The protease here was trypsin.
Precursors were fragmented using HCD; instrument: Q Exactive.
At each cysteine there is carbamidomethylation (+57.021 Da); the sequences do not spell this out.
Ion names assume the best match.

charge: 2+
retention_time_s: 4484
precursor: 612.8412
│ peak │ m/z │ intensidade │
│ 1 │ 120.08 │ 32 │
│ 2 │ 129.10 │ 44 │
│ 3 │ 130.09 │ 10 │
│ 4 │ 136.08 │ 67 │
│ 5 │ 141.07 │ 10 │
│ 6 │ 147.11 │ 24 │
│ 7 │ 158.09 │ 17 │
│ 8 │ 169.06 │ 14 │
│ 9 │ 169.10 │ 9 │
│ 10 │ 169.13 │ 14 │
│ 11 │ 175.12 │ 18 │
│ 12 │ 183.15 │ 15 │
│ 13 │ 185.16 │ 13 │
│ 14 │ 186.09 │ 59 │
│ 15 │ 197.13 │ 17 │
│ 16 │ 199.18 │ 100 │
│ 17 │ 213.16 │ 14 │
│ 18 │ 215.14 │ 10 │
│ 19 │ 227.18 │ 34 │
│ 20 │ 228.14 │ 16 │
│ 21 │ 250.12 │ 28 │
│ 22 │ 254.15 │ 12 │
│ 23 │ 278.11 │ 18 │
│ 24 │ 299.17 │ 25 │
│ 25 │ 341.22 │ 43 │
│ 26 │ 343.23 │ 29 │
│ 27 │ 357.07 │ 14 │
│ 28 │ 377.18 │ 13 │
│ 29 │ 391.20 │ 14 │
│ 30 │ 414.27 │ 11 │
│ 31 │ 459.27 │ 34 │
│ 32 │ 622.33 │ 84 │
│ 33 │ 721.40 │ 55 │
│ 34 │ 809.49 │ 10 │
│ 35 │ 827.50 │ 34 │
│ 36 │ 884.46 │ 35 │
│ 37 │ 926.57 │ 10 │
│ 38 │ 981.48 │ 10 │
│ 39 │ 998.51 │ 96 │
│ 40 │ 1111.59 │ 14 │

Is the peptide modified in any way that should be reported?
No reportable modification.

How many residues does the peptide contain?
Residues: 11.

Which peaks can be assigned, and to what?
175.12 is y1 +R, 459.27 is y5, 622.33 is y6 +Y, 721.40 is y7 +V, 884.46 is y8 +Y, 998.51 is y9 +N, 1111.59 is y10 +I, 227.18 is b2 +II, 341.22 is b3 +N, 158.09 is y1-NH3, 981.48 is y9-NH3, 199.18 is a2, 228.14 is internal IN, 250.12 is internal NY-CO, 278.11 is internal NY, 377.18 is internal NYV, 391.20 is internal INY, 136.08 is imm Y

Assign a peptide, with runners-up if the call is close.
IINYVYGLGGR
Match confidence: firm
Alternative assignments: nothing close

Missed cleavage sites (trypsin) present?
It has none.